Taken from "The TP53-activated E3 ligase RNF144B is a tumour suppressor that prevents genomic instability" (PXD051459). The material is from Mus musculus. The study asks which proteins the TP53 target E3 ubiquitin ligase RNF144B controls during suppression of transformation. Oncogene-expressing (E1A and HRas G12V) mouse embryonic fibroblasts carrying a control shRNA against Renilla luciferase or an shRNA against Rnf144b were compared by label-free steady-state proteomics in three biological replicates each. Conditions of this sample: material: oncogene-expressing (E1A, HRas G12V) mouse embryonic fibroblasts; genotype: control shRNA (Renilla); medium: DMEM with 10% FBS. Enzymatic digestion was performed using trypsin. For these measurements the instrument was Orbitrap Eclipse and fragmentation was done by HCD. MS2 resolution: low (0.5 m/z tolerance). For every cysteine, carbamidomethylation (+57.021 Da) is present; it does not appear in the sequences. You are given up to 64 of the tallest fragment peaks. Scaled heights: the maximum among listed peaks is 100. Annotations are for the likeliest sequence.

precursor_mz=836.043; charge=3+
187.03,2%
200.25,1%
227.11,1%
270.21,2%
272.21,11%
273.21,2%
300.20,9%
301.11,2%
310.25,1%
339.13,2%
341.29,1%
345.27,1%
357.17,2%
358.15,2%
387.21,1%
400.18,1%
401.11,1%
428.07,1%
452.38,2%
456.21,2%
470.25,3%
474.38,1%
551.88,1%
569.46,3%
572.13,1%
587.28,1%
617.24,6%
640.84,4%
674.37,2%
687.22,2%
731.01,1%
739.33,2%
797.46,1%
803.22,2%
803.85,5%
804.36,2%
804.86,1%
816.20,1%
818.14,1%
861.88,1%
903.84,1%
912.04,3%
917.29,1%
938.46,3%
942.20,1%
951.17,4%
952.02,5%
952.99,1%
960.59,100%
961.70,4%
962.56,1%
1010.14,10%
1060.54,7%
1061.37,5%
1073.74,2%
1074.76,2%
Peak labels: y10++ at 617.24 | y13++ at 803.85 | y15++ at 912.04 | y16++ at 960.59 | y16+++ at 640.84 | y17++ at 1010.14 | y18++ at 1060.54 | b2 at 300.20 | b4-H2O at 470.25 | b5-H2O at 569.46 | y2 or a2 at 272.21
Best candidate: IWSTVPTDEEDEMEEATN(+0.98)RPR
Estimated probability: 0.85
Mods: deamidation on N18
Calculated mass: 2505.0966 Da
Share of listed intensity explained: 66%
Bonds covered: 7 of 20
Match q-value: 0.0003
Neutral mass: 2505.107 Da